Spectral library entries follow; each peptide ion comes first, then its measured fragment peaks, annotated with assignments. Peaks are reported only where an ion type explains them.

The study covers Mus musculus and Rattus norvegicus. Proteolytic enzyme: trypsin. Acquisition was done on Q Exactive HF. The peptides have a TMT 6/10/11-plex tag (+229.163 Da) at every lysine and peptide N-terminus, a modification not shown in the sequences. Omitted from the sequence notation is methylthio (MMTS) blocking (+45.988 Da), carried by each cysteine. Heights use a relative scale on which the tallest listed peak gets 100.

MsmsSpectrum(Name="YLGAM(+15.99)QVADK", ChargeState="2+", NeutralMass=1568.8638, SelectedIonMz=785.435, mzs=np.array([136.075, 230.169, 365.236, 376.273, 393.230, 478.320, 491.300, 506.315, 562.336, 563.337, 606.380, 634.370, 753.436, 1000.561]), intensities=np.array([4.2, 63.7, 13.8, 21.8, 16.3, 2.8, 2.5, 10.6, 4.1, 9.6, 3.5, 3.1, 100.0, 3.6]), ion=["immonium Y", "cleaved tag", "a1", "y1", "b1", "a2", "y2", "b2", "y3", "b3", "a4", "b4", "p-CH4SO²⁺", "y8-CH4SO"])
Est. probability: 99%